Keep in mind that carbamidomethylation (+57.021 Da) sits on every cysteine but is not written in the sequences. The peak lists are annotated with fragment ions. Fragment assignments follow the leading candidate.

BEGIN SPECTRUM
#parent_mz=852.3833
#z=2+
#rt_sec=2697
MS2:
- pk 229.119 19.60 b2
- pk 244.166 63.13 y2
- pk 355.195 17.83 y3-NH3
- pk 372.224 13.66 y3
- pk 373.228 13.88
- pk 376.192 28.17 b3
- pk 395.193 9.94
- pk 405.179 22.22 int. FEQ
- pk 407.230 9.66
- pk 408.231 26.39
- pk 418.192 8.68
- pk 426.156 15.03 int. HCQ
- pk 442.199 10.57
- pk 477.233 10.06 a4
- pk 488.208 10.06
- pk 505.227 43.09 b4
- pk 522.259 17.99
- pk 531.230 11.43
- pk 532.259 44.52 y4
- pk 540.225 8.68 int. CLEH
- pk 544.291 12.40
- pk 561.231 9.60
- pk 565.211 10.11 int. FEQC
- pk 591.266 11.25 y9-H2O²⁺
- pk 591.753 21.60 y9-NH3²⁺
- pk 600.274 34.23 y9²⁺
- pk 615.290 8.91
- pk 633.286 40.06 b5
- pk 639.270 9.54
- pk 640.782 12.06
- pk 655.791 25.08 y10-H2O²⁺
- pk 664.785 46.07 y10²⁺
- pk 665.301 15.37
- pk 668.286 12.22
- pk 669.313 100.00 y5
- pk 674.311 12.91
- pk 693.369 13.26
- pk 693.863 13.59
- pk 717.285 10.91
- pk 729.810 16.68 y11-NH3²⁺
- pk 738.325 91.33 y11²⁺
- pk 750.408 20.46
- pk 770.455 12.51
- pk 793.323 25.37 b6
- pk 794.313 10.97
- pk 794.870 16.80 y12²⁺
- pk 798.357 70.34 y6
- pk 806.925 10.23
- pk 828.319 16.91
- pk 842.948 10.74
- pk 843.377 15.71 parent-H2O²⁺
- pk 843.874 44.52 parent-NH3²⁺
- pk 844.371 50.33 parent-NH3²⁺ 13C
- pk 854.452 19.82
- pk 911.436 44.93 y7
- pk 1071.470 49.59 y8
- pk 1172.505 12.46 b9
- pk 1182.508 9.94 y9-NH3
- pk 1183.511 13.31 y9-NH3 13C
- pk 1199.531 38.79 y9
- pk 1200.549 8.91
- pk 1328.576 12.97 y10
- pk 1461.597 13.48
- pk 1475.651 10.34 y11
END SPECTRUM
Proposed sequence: DLFEQCLEHCQPK
Assignment confidence: 0.99
Modifications: only the fixed ones
Formula: C72H110N20O24S2
Calculated monoisotopic mass: 1702.7443 Da
Error: +4.5 ppm
Explained intensity: 75%
Precursor neutral mass: 1702.752 Da

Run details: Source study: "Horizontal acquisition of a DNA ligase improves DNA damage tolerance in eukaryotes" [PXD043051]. The origin of the sample is Adineta vaga. Experimental condition: material: whole animal soluble protein extract. The digesting enzyme was trypsin. Mass spectrometer used: timsTOF Pro.